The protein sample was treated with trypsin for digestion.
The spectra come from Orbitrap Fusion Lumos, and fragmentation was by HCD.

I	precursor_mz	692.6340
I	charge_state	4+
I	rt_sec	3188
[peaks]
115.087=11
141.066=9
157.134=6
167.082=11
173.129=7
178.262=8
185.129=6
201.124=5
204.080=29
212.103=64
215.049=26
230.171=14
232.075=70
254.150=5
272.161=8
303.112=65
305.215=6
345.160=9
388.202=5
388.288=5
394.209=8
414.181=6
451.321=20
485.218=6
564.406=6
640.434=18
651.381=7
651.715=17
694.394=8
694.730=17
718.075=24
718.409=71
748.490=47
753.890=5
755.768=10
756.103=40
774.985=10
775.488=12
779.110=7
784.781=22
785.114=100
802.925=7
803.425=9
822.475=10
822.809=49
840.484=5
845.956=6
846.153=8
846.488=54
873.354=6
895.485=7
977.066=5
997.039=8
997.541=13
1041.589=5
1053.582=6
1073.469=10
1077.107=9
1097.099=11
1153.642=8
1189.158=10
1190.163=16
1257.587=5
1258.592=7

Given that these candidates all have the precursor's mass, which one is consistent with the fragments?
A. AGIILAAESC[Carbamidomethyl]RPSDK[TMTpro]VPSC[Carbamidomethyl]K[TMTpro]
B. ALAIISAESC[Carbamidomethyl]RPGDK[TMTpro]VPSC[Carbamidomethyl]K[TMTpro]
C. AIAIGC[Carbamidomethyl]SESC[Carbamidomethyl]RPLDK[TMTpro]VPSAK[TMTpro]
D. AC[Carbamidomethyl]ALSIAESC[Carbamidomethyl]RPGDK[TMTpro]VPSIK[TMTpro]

D (AC[Carbamidomethyl]ALSIAESC[Carbamidomethyl]RPGDK[TMTpro]VPSIK[TMTpro]).

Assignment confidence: almost certain
Peak annotations:
* 204.08 = a2
* 232.08 = b2
* 254.15 = int. ALS-H2O
* 272.16 = int. ALS
* 303.11 = b3
* 305.22 = intact tag
* 345.16 = int. C[Carbamidomethyl]AL
* 451.32 = y1
* 485.22 = b5-H2O
* 564.41 = y2
* 640.43 = y6++
* 651.38 = y12+++
* 694.39 = y13+++
* 694.73 = y13+++ M+1
* 718.08 = y14+++
* 748.49 = y4
* 755.77 = y15+++
* 774.99 = y9++
* 775.49 = y9++ M+1
* 784.78 = y16+++
* 822.48 = y17+++
* 846.15 = y18+++